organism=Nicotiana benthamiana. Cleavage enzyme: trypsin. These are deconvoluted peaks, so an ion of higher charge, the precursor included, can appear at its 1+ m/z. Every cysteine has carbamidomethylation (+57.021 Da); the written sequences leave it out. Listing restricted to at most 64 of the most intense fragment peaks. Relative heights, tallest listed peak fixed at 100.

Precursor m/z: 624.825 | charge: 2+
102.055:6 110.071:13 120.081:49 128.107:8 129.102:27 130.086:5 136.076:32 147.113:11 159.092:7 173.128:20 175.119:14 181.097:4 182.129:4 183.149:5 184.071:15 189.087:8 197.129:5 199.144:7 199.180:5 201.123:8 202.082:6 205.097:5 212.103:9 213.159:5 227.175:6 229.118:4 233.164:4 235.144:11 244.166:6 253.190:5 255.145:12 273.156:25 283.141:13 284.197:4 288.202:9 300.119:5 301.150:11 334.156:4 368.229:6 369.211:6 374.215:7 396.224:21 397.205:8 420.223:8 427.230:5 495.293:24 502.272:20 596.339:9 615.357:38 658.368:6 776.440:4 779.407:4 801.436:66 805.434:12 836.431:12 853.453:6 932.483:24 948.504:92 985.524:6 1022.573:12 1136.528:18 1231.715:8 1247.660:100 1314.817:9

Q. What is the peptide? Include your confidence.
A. GSGVFWLQQAR
P(correct): 99%

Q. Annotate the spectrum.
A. 948.504: y7; 801.436: y6; 120.081: imm(F); 615.357: y5; 273.156: a4; 502.272: y4; 184.071: b3-H2O; 175.119: y1; 283.141: b4-H2O; 301.150: b4; 374.215: y3; 159.092: imm(W); 202.082: b3

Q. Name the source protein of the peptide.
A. Nuclear pore complex protein Nup85 (LOC104223085, A0A1U7WET1, Nicotiana sylvestris), residues 547 to 557; number of other genes with the same peptide: 3.

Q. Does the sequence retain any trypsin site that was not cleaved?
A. It has none.

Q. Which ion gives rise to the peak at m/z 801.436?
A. Ion y6 is the peak at m/z 801.436: the last 6 residues (WLQQAR), charge 1+.

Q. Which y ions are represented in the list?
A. y1, y3, y4, y5, y6 and y7.